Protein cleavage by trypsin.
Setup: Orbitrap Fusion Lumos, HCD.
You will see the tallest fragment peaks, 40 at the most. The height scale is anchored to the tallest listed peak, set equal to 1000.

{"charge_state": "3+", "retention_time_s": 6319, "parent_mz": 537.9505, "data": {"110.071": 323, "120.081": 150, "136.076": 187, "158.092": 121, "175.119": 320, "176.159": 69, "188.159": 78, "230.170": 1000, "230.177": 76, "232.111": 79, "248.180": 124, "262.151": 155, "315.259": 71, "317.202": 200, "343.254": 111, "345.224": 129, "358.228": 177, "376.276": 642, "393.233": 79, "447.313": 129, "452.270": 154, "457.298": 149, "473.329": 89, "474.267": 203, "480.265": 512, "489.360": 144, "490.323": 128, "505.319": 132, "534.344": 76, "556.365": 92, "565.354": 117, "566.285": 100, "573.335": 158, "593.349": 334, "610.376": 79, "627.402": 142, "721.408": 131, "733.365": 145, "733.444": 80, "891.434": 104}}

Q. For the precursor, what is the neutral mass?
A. 1610.830 Da. Working: subtract the proton mass 1.00728 from the m/z, then multiply by 3.

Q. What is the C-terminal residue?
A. Arginine, symbol R.

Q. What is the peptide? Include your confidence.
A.
1. (tmt)-SYLQGTC(cam)VEGLR (confidence 0.99)

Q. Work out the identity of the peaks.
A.
- immonium Y, 136.076
- y1-NH3, 158.092
- y1, 175.119
- whole tag, 230.170
- b1, 317.202
- y3, 345.224
- a2, 452.270
- y4, 474.267
- b2, 480.265
- a3, 565.354
- y5, 573.335
- b3, 593.349
- b4, 721.408
- y6, 733.365
- y8, 891.434

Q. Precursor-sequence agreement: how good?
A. Expected m/z 537.9503; deviation +0.5 ppm.

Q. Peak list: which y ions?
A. y1, y3, y4, y5, y6 and y8.

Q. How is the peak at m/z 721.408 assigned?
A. What appears at m/z 721.408 is b4, namely the first 4 residues (SYLQ), charge 1+.

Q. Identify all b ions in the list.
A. b1, b2, b3 and b4.